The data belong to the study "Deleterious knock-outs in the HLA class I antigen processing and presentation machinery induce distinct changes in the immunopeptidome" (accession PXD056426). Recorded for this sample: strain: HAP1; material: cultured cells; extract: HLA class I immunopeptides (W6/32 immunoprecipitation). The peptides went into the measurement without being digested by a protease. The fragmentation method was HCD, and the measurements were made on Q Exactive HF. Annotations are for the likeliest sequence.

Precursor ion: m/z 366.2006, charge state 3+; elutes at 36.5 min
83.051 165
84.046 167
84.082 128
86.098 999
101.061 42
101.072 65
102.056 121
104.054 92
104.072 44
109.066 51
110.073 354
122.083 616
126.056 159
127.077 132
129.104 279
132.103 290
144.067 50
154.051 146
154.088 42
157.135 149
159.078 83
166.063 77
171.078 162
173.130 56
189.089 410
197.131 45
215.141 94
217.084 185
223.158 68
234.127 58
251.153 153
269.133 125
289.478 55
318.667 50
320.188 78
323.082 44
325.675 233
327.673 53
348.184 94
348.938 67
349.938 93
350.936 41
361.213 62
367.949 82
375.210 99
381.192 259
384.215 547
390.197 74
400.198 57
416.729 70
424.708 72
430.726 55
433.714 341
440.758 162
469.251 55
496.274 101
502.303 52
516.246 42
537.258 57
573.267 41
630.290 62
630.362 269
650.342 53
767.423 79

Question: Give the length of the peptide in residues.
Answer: The peptide is 9 residues long.

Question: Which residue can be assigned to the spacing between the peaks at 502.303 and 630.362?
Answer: The distance between the peaks is 128.059, which fits the residue mass of glutamine (Q), 128.059.

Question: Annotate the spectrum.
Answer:
| m/z | ion |
|---|---|
| 132.103 | y1 +L |
| 502.303 | y4 +RDV |
| 630.362 | y5 +Q |
| 767.423 | y6 +H |
| 384.215 | y6++ |
| 440.758 | y7++ +L |
| 217.084 | b2 +SE |
| 433.714 | b7++ |
| 375.210 | y6-H2O++ |
| 496.274 | y8-H2O++ |
| 424.708 | b7-H2O++ |
| 189.089 | a2 |
| 223.158 | int LH-CO |
| 251.153 | int LH |
| 400.198 | int QRD |
| 537.258 | int HQRD |
| 84.046 | Imm-E-H2O |
| 86.098 | Imm-L/I |
| 101.072 | Imm-Q |
| 102.056 | Imm-E |
| 110.073 | Imm-H |

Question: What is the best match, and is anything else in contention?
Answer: SELHQRDVL, 99%

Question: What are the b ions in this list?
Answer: b2 and b7.

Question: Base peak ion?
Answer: m/z 86.098 represents Imm-L/I, namely the immonium ion of leucine or isoleucine.

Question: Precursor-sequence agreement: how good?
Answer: The error is +11.6 ppm, given a calculated m/z of 366.1964.